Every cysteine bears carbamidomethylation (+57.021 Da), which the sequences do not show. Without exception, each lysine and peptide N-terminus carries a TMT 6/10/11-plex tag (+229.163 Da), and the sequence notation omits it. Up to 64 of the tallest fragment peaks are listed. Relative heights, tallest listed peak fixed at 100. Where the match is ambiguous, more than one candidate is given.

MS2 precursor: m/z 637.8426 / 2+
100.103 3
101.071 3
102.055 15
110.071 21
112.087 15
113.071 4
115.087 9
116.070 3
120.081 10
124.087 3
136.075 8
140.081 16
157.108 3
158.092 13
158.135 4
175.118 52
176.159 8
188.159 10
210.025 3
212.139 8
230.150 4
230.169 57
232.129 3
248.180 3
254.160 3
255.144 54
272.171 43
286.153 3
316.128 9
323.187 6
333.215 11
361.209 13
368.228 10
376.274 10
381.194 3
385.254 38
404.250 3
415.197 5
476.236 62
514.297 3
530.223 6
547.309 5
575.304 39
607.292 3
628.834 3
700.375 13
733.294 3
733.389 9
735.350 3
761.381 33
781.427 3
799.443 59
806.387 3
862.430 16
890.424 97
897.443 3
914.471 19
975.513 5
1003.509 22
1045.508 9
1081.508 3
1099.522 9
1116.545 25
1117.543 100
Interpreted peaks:
m/z 175.118: y1 +R
m/z 272.171: y2 +P
m/z 385.254: y3 +I
m/z 514.297: y4 +E
m/z 700.375: y5 +W
m/z 799.443: y6 +V
m/z 914.471: y7 +D
m/z 361.209: b1 +M
m/z 476.236: b2 +D
m/z 575.304: b3 +V
m/z 761.381: b4 +W
m/z 890.424: b5 +E
m/z 1003.509: b6 +I
m/z 157.108: y1-H2O
m/z 158.092: y1-NH3
m/z 254.160: y2-H2O
m/z 255.144: y2-NH3
m/z 368.228: y3-NH3
m/z 781.427: y6-H2O
m/z 897.443: y7-NH3
m/z 333.215: a1
m/z 547.309: a3
m/z 733.389: a4
m/z 862.430: a5
m/z 975.513: a6
m/z 628.834: parent-H2O++
m/z 286.153: VW internal
m/z 316.128: WE internal
m/z 415.197: VWE internal
m/z 530.223: DVWE internal
m/z 102.055: immonium E
m/z 112.087: immonium R-NH3
m/z 230.169: cleaved tag
Peptide call: MDVWEIPR (prob. 99%)
Modified residues: only the fixed ones
Formula: C55[13C]4H92N13[15N]O15S
Share of listed intensity explained: 71%
Backbone bonds with an ion: 7 of 7
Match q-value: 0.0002
From protein: receptor protein-tyrosine kinase (NEMVEDRAFT_v1g122799, A7SLJ9)
Residues: 1-8
Taxon: Nematostella vectensis
Measured neutral mass: 1273.671 Da
Order taken from the database: none

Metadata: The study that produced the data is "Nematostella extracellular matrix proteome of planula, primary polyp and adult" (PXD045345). Organism of origin: Nematostella vectensis. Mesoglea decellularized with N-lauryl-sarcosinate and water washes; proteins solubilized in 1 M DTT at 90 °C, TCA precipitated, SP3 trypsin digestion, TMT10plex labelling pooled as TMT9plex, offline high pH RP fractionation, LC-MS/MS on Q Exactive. The digest was prepared with trypsin. The data come from Q Exactive.